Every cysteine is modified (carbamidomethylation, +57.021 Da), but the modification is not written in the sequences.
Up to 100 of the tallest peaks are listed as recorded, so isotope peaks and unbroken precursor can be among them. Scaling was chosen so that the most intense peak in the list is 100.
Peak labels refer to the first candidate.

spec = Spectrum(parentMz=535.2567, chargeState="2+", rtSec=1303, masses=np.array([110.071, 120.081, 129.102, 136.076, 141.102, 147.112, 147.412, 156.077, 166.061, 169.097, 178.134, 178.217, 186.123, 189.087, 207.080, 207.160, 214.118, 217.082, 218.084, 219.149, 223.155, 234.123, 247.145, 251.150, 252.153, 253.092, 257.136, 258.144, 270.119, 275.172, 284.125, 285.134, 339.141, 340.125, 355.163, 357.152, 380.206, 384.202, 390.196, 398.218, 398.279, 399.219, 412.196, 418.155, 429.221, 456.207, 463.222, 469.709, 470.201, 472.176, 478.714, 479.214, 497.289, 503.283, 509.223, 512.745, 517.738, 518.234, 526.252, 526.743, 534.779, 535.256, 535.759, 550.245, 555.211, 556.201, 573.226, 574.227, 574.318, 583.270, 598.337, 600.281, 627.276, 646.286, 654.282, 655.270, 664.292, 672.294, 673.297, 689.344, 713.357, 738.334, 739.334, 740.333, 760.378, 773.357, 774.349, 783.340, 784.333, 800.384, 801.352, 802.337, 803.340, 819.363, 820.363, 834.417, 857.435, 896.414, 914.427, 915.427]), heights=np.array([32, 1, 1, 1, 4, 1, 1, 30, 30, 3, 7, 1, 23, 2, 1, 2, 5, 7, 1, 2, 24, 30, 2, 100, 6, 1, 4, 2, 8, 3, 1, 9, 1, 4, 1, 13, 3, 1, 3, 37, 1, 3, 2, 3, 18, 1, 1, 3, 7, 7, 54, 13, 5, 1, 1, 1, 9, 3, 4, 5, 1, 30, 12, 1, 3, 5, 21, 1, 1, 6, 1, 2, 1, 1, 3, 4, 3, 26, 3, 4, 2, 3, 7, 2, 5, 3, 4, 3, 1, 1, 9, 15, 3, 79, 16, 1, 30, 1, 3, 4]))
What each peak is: 110.071 -> immonium H, 120.081 -> immonium F, 156.077 -> y1, 189.087 -> int TD-CO, 217.082 -> int TD, 218.084 -> int TD iso1, 219.149 -> int FV-CO, 223.155 -> a2, 247.145 -> int FV, 251.150 -> b2, 252.153 -> b2 iso1, 253.092 -> y2-NH3, 257.136 -> int HF-CO, 270.119 -> y2, 285.134 -> int HF, 339.141 -> y3-H2O, 340.125 -> y3-NH3, 357.152 -> y3, 380.206 -> b3-H2O, 384.202 -> int HFV, 398.218 -> b3, 399.219 -> b3 iso1, 418.155 -> int TDSN, 463.222 -> int FVTD, 469.709 -> y8-H2O++, 470.201 -> y8-NH3++, 472.176 -> y4, 478.714 -> y8++, 479.214 -> y8++ iso1, 497.289 -> b4, 526.252 -> precursor-H2O++, 526.743 -> precursor-NH3++, 535.256 -> precursor++, 535.759 -> precursor++ iso1, 555.211 -> y5-H2O, 556.201 -> y5-NH3, 573.226 -> y5, 574.227 -> y5 iso1, 598.337 -> b5, 654.282 -> y6-H2O, 655.270 -> y6-NH3, 672.294 -> y6, 673.297 -> y6 iso1, 713.357 -> b6, 801.352 -> y7-H2O, 802.337 -> y7-NH3, 803.340 -> y7-NH3 iso1, 819.363 -> y7, 820.363 -> y7 iso1, 914.427 -> b8
Match: LHFVTDSNH - very high
Error: -0.0 ppm
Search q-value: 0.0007
Observed mass: 1068.499 Da
Termini: one end was not made by the enzyme
Order taken from the database: none

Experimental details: Conditions of this sample: run type: standard; material: synthetic tryptic peptide pool. Instrument used: Orbitrap Fusion ETD. Fragmentation used: HCD. These are synthetic peptides, not a digest.